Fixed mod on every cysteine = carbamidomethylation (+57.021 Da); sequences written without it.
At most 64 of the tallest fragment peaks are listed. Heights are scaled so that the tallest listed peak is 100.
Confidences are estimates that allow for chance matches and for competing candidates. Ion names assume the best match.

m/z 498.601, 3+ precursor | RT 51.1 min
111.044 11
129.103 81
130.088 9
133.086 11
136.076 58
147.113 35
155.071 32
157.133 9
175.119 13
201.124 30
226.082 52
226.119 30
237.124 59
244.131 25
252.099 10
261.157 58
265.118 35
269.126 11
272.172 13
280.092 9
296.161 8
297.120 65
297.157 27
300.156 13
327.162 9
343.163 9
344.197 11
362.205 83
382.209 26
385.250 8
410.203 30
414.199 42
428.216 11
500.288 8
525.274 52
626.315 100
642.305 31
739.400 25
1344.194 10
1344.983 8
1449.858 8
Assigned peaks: {"147.113": "y1 +K", "261.157": "y2 +N", "362.205": "y3 +T", "525.274": "y4 +Y", "626.315": "y5 +T", "739.400": "y6 +L", "343.163": "b3 +[Formyl]-VSQ", "414.199": "b4 +A", "642.305": "b6 +LD", "129.103": "y1-H2O", "130.088": "y1-NH3", "244.131": "y2-NH3", "344.197": "y3-H2O", "237.124": "internal TY-CO", "265.118": "internal TY", "300.156": "internal ALD", "428.216": "internal QALD", "136.076": "imm. Y"}
Sequence: [Formyl]-VSQALDILTYTNK
Certainty: 70%
Other candidates: VS[Formyl]QALDILTYTNK, 15%; none of these, 15%
Observed mass: 1492.781 Da

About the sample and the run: Proteins were cut into peptides with trypsin. Peptide fragmentation: HCD.